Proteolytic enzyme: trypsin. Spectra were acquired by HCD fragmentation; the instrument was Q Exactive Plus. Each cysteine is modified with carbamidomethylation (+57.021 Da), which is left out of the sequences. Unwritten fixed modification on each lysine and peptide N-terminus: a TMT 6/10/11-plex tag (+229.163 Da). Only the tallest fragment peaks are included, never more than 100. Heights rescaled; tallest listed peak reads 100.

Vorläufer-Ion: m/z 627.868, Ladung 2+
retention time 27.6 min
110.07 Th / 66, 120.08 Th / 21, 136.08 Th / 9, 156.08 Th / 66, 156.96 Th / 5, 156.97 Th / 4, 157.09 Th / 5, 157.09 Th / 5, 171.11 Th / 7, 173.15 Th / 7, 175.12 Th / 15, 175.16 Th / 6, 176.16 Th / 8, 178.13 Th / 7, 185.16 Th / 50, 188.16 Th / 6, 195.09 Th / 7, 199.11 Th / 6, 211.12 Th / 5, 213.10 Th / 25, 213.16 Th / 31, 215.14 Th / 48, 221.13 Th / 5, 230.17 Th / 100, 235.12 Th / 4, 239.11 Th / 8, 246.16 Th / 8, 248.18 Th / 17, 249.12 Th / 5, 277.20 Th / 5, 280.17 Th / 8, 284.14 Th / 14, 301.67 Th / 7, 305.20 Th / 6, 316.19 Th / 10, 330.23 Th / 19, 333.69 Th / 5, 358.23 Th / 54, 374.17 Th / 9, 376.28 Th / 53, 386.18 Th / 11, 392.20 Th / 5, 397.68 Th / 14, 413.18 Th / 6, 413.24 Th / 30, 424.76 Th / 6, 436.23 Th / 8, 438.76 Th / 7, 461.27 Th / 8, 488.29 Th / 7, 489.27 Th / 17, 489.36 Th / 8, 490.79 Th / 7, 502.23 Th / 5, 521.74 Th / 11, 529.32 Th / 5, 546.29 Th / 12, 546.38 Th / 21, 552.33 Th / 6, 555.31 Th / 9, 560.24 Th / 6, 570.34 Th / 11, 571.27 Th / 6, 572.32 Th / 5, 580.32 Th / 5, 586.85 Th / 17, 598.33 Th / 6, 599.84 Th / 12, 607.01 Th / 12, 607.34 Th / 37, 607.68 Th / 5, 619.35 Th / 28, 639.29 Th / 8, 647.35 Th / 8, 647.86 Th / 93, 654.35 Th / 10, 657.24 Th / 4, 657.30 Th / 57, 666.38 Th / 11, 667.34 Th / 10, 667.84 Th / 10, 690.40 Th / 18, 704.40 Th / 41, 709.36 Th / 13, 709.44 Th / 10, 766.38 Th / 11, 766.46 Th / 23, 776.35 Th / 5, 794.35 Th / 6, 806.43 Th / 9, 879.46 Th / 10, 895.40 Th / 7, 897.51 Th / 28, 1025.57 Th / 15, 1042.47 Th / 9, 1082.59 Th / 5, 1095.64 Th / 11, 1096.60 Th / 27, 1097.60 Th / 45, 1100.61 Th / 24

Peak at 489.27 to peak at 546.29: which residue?
The residue matching the gap of 57.02 is glycine (G), residue mass 57.02.

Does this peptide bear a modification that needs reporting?
No, nothing to report.

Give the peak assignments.
376.28  y1
489.36  y2
546.38  y3
709.44  y4
766.46  y5
897.51  y6
358.23  b1
489.27  b2
546.29  b3
709.36  b4
766.38  b5
879.46  b6
330.23  a1
461.27  a2
619.35  precursor-NH3²⁺
136.08  imm(Y)
230.17  whole tag

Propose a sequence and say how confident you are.
QMGYGIK (prob. 99%)

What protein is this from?
Homoserine dehydrogenase (E8L03_09420, A0ABX6NFR6), residues 275 to 281; it is shared, with other genes numbering 1.

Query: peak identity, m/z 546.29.
m/z 546.29 = b3; the first 3 residues (QMG), charge 1+.

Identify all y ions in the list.
y1, y2, y3, y4, y5 and y6.

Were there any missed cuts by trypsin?
Zero missed sites.